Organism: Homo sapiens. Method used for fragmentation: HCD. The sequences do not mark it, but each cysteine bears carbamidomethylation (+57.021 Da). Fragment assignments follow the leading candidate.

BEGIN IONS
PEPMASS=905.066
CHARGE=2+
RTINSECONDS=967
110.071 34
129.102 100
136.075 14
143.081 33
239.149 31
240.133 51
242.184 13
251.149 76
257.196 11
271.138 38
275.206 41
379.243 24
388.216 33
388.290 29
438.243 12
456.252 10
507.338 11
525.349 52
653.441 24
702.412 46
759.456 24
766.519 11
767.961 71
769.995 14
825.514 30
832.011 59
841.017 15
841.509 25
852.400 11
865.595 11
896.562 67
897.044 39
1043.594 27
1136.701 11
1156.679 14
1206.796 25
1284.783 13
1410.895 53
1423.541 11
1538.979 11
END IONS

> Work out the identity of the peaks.
275.206 y2, 388.290 y3, 525.349 y4, 653.441 y5, 766.519 y6, 865.595 y7, 1206.796 y10, 1410.895 y12, 1538.979 y13, 769.995 y13^2, 143.081 b2, 271.138 b3, 456.252 b5, 1043.594 b10, 1156.679 b11, 1284.783 b12, 767.961 b14^2, 832.011 b15^2, 129.102 y1-H2O, 257.196 y2-H2O, 507.338 y4-H2O, 825.514 y14-NH3^2, 438.243 b5-H2O, 702.412 b13-H2O^2, 242.184 LK internal, 251.149 HL internal, 379.243 LKH internal, 110.071 imm. H

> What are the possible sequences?
AAQKGFNKVVLKHLKK
Conf.: 99%